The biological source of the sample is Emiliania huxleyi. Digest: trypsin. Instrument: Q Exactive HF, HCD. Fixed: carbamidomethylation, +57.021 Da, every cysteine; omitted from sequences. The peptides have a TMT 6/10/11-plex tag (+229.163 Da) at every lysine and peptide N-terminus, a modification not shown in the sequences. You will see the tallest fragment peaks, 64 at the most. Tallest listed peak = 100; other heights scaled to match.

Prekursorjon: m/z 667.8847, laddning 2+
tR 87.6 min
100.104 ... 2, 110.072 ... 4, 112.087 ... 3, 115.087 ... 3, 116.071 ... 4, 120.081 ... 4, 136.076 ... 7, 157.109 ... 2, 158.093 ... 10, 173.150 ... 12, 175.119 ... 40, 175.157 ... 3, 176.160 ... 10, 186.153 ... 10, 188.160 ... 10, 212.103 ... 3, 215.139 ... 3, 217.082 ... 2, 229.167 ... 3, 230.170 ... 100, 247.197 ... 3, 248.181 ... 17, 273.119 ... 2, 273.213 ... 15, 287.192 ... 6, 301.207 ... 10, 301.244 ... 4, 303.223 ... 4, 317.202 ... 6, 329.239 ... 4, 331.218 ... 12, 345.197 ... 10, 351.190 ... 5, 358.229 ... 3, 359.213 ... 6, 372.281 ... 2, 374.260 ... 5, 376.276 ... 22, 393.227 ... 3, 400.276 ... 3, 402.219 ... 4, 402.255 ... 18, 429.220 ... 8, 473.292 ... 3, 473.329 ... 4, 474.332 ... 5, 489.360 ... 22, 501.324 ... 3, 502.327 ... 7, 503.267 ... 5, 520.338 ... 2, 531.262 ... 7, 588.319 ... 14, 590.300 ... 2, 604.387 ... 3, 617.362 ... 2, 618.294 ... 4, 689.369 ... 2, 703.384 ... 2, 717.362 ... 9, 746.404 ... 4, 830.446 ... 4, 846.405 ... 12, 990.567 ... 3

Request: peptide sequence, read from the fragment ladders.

Taking the precursor at m/z 667.8847 with its charge of 2+, we get a neutral mass of 1333.755 Da.

In the y series, reading runs from the C-terminus and begins at water plus a proton (19.018):
y1 376.276: +357.258 = K(+229.16)
y2 489.360: +113.084 = L/I
y3 604.387: +115.027 = D
y(n) 990.567: +386.180 = a gap, not read here
Step from the final y ion to the whole peptide (MH+): 344.20 = D with the terminal +229.16

The b series goes from the N-terminus, and its starting value is a proton (1.007):
b1 345.197: +344.190 = D with the terminal +229.16
b2 402.219: +57.022 = G
b3 531.262: +129.043 = E
b4 618.294: +87.032 = S
b6 846.405: +228.111 = a gap consistent with D + L/I, or E + V, or M + P
From: last b ion; to: whole peptide (MH+ - H2O); difference: 470.35 = a gap consistent with K(+229.16) + L/I

b 618.294 plus y 604.387 differs from the neutral mass plus two protons by 113.09 = L/I

The matched peptide reads DGESIDLK and has a calculated mass of 1333.749 Da. Caveat: nothing in these steps tells L from I.

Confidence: almost certain
Explained peaks: 230.170: whole tag, 317.202: a1, 345.197: b1, 376.276: y1, 402.219: b2, 489.360: y2, 503.267: a3, 531.262: b3, 590.300: a4, 604.387: y3, 618.294: b4, 846.405: b6, 990.567: y7